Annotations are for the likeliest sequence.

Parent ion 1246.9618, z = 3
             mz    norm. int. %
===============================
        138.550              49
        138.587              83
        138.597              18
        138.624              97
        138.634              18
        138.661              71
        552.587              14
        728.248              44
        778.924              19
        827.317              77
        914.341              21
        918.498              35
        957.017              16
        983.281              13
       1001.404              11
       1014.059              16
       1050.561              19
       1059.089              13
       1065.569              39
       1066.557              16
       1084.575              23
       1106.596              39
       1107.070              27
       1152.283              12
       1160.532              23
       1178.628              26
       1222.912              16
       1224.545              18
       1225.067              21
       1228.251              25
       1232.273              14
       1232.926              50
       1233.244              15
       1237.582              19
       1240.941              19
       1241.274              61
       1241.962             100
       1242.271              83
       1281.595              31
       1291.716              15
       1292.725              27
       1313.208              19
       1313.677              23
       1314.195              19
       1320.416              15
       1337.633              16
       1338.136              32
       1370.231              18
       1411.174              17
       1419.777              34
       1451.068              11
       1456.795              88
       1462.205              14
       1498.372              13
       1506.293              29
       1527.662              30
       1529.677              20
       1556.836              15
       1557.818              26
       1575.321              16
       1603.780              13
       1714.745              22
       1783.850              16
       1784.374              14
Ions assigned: 918.50 -> y(9), 1065.57 -> y(10) +F, 1178.63 -> y(11) +L, 1291.72 -> y(12) +L, 1419.78 -> y(13) +Q, 1556.84 -> y(14) +H, 778.92 -> y(14)++, 957.02 -> y(17)++ +NEL, 1106.60 -> y(19)++ +WL, 1313.21 -> y(23)++, 1456.80 -> y(26)++ +SSI, 1506.29 -> y(27)++ +V, 728.25 -> b(6), 827.32 -> b(7) +V, 914.34 -> b(8) +S, 1527.66 -> b(14), 1160.53 -> b(20)++, 1224.55 -> b(21)++ +Q, 1337.63 -> b(23)++ +LL, 1411.17 -> b(24)++ +F, 1240.94 -> parent-H2O+++, 1241.27 -> parent-NH3+++, 1338.14 -> b(23)++ isotope
Sequence: C(cam)MSQ(-nh3)THVSSISNLVWLNELHQLLFSTSNGAILR
Certainty: less likely, 35%
Neutral mass: 3737.864 Da

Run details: Species: Schizosaccharomyces pombe. Recorded for this sample: strain: h- cwf28-TAP::KanMX4; genotype: Cwf28 C-terminally TAP-tagged; material: tandem affinity purification eluate from cells; treatment: bait: Cwf28-TAP; medium: YE + 5S, 32 °C; extract: tandem affinity purification, tryptic digest. Protease for the digest: trypsin. Mass spectrometer LTQ Orbitrap Elite, fragmentation HCD.